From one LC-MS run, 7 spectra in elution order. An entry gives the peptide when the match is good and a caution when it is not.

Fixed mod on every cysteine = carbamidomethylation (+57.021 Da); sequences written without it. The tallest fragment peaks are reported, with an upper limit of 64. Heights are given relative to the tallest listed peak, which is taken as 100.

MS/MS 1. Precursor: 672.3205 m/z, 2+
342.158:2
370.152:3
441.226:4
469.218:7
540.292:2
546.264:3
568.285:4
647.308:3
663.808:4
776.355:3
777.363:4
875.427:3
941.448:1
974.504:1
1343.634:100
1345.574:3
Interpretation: unidentified

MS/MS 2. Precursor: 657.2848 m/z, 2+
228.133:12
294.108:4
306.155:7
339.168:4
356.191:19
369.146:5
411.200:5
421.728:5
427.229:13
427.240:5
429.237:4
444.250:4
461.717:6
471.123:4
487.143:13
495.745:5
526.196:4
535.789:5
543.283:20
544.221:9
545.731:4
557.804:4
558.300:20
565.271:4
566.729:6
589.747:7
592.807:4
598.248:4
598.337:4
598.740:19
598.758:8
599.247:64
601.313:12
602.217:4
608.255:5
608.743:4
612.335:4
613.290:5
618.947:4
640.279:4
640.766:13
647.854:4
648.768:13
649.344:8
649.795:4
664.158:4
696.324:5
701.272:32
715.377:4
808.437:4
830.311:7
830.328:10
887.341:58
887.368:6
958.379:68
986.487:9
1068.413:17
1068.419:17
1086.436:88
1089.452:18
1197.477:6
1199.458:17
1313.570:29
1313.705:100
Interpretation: unidentified

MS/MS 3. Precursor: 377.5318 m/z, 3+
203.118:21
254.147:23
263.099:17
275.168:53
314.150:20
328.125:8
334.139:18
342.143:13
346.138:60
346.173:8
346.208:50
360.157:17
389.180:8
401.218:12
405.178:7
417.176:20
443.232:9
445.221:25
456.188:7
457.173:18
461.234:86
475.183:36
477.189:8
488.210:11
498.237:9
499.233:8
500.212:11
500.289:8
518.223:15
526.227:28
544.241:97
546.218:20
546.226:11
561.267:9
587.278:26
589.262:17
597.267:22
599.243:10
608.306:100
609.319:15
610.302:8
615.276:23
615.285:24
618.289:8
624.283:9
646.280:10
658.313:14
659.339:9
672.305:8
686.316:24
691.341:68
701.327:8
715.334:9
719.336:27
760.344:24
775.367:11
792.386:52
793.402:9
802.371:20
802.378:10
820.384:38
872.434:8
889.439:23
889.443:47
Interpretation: none found

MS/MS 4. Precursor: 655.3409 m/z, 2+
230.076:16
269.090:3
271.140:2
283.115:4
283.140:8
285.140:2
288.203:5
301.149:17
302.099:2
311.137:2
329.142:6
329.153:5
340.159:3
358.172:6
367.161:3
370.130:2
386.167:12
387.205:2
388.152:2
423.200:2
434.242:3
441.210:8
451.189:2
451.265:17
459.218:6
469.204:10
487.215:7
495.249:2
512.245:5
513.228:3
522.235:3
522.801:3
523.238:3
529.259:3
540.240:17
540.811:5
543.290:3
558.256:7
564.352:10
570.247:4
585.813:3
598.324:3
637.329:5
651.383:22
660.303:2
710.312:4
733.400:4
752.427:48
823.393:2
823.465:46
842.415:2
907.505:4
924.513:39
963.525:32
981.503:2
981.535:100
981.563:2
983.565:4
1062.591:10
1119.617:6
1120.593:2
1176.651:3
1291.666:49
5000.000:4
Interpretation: no peptide assigned
Part of the spectrum fits: NGGVGTATSLYIR (2+, m/z 654.85): y2+ 288.20, y3+ 451.27, y4+ 564.35, y5+ 651.38, y6+ 752.43, y7+ 823.47, y8+ 924.51, y9+ 981.54

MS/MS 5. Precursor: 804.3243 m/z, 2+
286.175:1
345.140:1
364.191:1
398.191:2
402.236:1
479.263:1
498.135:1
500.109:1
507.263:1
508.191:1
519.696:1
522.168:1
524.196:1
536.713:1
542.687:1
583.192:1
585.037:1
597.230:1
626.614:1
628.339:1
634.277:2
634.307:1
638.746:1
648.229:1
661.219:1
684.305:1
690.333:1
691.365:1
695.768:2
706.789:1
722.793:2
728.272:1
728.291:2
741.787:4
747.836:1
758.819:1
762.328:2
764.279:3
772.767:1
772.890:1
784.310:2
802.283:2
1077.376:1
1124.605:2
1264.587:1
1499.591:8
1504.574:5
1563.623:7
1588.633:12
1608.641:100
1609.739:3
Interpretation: not identified

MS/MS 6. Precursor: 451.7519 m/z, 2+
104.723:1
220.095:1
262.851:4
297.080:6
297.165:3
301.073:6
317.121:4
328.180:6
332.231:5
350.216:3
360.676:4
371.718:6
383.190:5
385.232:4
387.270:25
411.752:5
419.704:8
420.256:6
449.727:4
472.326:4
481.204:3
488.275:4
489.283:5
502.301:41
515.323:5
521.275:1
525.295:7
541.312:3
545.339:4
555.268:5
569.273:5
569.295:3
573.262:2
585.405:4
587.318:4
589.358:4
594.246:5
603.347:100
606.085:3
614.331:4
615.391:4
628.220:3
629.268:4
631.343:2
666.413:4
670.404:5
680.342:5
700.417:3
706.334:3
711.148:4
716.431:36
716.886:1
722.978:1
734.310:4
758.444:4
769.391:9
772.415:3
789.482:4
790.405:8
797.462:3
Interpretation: DALTDVLR (favoured, 70%); else none of these (outside chance, 30%)
Peak assignments:
mz,ion
387.27,y3+
502.30,y4+
603.35,y5+
716.43,y6+
385.23,y7-H2O++
383.19,b4-H2O+

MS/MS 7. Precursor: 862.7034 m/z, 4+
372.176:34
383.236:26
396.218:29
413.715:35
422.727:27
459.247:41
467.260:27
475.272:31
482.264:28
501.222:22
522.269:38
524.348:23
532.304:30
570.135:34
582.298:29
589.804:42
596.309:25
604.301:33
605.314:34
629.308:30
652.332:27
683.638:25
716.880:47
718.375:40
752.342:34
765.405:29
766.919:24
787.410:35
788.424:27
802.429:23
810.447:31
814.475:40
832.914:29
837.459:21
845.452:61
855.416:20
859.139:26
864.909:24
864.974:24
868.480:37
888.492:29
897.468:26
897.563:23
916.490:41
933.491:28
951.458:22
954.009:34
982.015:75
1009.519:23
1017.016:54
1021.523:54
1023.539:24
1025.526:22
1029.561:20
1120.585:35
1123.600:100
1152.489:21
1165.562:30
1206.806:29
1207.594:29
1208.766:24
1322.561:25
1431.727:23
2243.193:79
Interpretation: no peptide assigned
Part of the spectrum fits: KGLSDETLAQYPLAGGVFAVPVDVAGQPQHEVR (4+, m/z 862.95): y6+ 765.41, y9+ 1021.52, y10+ 1120.59, y13+ 1431.73, y22+ 2243.19

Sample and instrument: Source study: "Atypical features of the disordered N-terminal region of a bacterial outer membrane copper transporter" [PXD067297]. Sampled organism(s): Caulobacter vibrioides NA1000. Recorded for this sample: strain: NA1000; medium: PYE. Peptides were generated by digestion with trypsin. Instrument: timsTOF Pro.